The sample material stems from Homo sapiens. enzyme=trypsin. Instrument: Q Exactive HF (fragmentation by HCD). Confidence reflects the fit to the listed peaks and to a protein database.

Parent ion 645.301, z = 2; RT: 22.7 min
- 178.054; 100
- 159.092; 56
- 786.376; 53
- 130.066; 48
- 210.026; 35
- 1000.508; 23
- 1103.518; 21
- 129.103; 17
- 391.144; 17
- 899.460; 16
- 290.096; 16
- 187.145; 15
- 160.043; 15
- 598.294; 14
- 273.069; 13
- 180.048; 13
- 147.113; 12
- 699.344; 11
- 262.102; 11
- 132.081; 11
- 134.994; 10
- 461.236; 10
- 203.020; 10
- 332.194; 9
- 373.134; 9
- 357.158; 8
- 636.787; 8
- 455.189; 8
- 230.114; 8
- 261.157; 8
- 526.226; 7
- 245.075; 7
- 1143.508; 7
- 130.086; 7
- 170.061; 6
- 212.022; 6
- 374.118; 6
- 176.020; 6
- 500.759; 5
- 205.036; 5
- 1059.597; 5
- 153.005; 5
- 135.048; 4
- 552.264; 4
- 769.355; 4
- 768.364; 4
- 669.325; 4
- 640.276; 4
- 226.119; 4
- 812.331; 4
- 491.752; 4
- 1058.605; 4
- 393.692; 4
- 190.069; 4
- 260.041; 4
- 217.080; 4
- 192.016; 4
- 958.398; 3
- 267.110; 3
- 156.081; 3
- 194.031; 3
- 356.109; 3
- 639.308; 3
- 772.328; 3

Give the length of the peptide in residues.
Length: 11 residues.

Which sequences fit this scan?
WCTISTHEANK (prob. 0.99)

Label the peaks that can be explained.
m/z 147.11: y1
m/z 261.16: y2
m/z 332.19: y3
m/z 461.24: y4
m/z 598.29: y5
m/z 699.34: y6
m/z 786.38: y7
m/z 393.69: y7++
m/z 899.46: y8
m/z 1000.51: y9
m/z 500.76: y9++
m/z 1103.52: y10
m/z 552.26: y10++
m/z 290.10: b2
m/z 391.14: b3
m/z 129.10: y1-H2O
m/z 130.09: y1-NH3
m/z 768.36: y7-H2O
m/z 769.36: y7-NH3
m/z 491.75: y9-H2O++
m/z 373.13: b3-H2O
m/z 262.10: a2
m/z 636.79: p-NH3++
m/z 267.11: internal HE
m/z 455.19: internal STHE
m/z 159.09: imm W

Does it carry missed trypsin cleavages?
It has none.